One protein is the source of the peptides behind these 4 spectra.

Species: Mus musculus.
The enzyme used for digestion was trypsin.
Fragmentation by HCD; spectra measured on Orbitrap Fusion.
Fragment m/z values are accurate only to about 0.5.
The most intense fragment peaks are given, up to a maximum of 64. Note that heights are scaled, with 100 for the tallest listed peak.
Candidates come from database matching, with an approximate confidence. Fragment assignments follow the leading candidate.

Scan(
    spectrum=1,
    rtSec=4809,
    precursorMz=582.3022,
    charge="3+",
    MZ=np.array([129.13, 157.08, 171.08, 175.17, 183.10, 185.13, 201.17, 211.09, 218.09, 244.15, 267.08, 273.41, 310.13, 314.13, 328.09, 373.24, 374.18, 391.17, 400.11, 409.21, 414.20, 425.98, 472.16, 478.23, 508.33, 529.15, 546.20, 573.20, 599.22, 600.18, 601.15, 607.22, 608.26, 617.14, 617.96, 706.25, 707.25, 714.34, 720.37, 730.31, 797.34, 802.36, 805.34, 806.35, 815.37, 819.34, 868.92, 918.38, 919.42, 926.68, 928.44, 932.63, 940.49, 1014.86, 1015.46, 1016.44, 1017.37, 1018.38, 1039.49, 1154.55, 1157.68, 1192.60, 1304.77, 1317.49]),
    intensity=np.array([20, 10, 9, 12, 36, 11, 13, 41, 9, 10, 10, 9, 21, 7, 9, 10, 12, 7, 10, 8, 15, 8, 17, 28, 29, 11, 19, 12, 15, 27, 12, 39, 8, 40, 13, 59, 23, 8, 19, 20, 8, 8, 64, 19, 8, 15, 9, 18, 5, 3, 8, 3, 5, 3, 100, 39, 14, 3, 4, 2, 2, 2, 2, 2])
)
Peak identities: y1 +R (175.17), y3 +CI (391.17), y4 +S (478.23), y5 +E (607.22), y6 +V (706.25), y7 +V (805.34), y8 +L (918.38), y9 +P (1015.46), y9^2 (508.33), b2 +QD (244.15), b5 +SSQ (546.20), b6 +A (617.14), b7 +I (730.31), b8^2 +P (414.20), b9 +L (940.49), b10 +V (1039.49), y1-H2O (157.08), y3-NH3 (374.18), b3-NH3 (314.13), b4-H2O (400.11), b5-NH3 (529.15), b6-H2O (599.22), b14-H2O^2 (720.37), b6-NH3 or y11^2 (600.18), y5 isotope (608.26), b6 isotope (617.96), y6 isotope (707.25), y7 isotope (806.35), y8 isotope (919.42), y9 isotope (1016.44)
Best candidate: QDSSQAIPLVVESCIR, 0.99

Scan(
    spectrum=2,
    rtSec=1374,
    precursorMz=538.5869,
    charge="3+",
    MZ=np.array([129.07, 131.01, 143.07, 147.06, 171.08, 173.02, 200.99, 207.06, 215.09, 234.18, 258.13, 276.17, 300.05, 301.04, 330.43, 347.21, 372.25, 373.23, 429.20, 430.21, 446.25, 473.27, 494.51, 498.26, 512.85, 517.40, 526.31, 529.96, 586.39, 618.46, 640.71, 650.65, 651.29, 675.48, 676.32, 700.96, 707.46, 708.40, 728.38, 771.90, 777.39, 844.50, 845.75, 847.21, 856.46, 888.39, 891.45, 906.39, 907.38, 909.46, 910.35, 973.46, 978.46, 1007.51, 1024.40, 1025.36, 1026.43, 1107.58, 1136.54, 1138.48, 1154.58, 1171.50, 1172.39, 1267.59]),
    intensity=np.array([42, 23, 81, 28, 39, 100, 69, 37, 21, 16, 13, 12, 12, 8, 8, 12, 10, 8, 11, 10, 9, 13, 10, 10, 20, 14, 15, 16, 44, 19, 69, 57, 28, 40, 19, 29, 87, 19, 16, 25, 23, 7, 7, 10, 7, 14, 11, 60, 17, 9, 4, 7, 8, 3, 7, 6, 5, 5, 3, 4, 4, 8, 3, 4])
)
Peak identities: y1 +K (147.06), y2 +E (276.17), y5^2 +RNL (330.43), y7 +YS (909.46), y8 +D (1024.40), y8^2 (512.85), y9 +M[+15.9949] (1171.50), y9^2 (586.39), y10^2 +E (650.65), y11^2 +I (707.46), y12^2 +E (771.90), b2 +AE (200.99), y1-H2O (129.07), y2-H2O (258.13), y3-NH3 (372.25), y6-H2O (728.38), y7-H2O (891.45), y7-H2O^2 (446.25), y8-NH3 (1007.51), y9-NH3 (1154.58), a2 (173.02), y7 isotope (910.35), y9 isotope (1172.39)
Best candidate: AEIEM[+15.9949]DYSRNLEK, 0.99

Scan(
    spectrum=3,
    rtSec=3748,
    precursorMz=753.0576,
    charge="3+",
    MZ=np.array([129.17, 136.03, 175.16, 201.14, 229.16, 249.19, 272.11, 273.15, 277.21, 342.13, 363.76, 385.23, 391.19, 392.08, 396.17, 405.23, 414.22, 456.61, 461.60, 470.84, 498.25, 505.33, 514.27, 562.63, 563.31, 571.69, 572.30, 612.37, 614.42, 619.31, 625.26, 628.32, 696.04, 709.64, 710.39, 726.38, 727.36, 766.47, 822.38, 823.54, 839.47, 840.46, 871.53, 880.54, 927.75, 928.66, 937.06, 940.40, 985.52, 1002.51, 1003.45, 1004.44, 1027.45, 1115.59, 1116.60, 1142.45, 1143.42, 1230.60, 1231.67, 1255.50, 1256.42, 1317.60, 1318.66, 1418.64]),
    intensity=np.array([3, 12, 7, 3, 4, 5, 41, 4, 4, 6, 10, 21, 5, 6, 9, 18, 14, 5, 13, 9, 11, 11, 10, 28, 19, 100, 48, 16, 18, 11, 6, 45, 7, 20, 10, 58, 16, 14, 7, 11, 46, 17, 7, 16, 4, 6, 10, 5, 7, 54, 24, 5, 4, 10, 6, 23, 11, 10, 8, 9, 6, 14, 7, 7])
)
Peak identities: y1 +R (175.16), y2 +P (272.11), y3 +I (385.23), y4 +I (498.25), y5 +N (612.37), y6 +N (726.38), y7 +L (839.47), y8 +Y (1002.51), y9 +I (1115.59), y10 +D (1230.60), y11 +S (1317.60), b5 (625.26), b7^2 +TT (414.22), b8 +L (940.40), b8^2 (470.84), b9 +S (1027.45), b9^2 (514.27), b10 +D (1142.45), b10^2 (571.69), b11 +I (1255.50), b11^2 (628.32), b12 +Y (1418.64), b12^2 (709.64), b14^2 +LN (823.54), b15^2 +N (880.54), b16^2 +I (937.06), y7-NH3 (822.38), y8-NH3 (985.52), b10-H2O^2 (562.63), b15-H2O^2 (871.53), b6^2 or y6^2 (363.76), b13^2 or y13^2 (766.47), immonium Y (136.03), y6 isotope (727.36), y7 isotope (840.46), y8 isotope (1003.45), y9 isotope (1116.60), b10 isotope (1143.42), y10 isotope (1231.67), b11 isotope (1256.42), y11 isotope (1318.66)
Best candidate: ESRDHTTLSDIYLNNIIPR, 0.99

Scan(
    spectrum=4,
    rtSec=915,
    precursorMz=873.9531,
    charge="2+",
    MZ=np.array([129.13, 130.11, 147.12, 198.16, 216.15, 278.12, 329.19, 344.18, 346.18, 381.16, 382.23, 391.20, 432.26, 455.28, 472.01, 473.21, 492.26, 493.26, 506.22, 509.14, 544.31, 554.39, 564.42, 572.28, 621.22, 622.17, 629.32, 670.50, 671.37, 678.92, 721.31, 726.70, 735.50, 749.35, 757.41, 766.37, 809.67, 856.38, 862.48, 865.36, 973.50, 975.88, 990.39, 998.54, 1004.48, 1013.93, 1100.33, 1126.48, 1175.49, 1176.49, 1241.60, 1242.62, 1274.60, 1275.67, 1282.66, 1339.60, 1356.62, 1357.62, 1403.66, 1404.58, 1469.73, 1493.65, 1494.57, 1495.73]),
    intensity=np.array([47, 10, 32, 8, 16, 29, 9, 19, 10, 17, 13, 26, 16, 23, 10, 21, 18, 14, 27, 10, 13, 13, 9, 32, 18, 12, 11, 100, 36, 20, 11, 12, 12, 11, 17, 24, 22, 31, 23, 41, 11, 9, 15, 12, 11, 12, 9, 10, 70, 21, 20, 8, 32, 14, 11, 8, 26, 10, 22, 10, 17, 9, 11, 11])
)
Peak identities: y1 +K (147.12), y2 +M (278.12), y3 +L (391.20), y4 +D (506.22), y5 +D (621.22), y6 +Q (749.35), y7 +L (862.48), y8 +Q (990.39), y10 +GQ (1175.49), y11 +V (1274.60), y12 +E (1403.66), y13^2 +K (766.37), b2 +KS (216.15), b3 +K (344.18), b4 +E (473.21), b5 +V (572.28), b6 +G (629.32), b7 +Q (757.41), b9 +QL (998.54), b10 +Q (1126.48), b11 +D (1241.60), b12 +D (1356.62), b12^2 (678.92), b13 +L (1469.73), b13^2 (735.50), y1-H2O (129.13), b2-H2O (198.16), b4-H2O (455.28), b12-NH3 (1339.60), a5 (544.31), prec-H2O^2 (865.36), y10 isotope (1176.49), b11 isotope (1242.62), y11 isotope (1275.67), b12 isotope (1357.62), y12 isotope (1404.58)
Best candidate: KSKEVGQQLQDDLMK, 0.99

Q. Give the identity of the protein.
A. SLIT-ROBO Rho GTPase-activating protein 2 (Srgap2, Q91Z67).

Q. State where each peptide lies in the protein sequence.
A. AEIEMDYSRNLEK (57-69), ESRDHTTLSDIYLNNIIPR (109-127), KSKEVGQQLQDDLMK (141-155), QDSSQAIPLVVESCIR (498-513).

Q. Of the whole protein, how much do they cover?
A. They cover 63 of 1071 residues (6%).